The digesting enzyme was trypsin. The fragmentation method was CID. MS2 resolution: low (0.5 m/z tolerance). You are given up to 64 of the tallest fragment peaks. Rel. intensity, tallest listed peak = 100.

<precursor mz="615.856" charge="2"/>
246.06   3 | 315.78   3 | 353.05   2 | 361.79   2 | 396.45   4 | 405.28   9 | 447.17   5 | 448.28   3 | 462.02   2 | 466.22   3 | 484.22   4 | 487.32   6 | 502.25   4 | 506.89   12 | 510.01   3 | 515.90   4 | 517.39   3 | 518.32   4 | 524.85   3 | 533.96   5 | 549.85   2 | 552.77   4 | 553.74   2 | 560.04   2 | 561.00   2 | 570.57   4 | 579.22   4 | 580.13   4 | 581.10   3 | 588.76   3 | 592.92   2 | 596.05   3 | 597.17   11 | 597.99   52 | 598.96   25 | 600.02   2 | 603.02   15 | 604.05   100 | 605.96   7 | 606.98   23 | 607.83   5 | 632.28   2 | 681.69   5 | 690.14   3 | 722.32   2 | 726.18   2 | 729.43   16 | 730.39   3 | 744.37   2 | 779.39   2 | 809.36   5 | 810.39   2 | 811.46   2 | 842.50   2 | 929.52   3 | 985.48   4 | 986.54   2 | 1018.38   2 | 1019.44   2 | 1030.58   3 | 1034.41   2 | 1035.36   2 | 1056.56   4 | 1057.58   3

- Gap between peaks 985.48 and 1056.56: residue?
  They sit 71.08 apart, and that matches alanine (A) (residue mass 71.04).

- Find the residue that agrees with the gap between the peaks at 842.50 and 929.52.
  That is a gap of 87.02, so it matches serine (S) (residue mass 87.03).

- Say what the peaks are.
  y2 +AR at 246.06; y4 +QL at 487.32; y6 +IE at 729.43; y7 +L at 842.50; y8 +S at 929.52; y9 +T at 1030.58; b5 at 502.25; b7 +IE at 744.37; b9 +QL at 985.48; b10 +A at 1056.56; y9-H2O²⁺ at 506.89; b5-H2O at 484.22; b6-H2O at 597.17; precursor-H2O²⁺ at 606.98; y6 M+1 at 730.39; b9 M+1 at 986.54

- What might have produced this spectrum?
  1) ISTSLIEQLAR - 99%

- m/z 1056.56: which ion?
  It is b10 at m/z 1056.56: the first 10 residues (ISTSLIEQLA), charge 1+.

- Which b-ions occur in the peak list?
  b5, b7, b9 and b10.

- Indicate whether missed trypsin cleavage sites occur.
  There are none.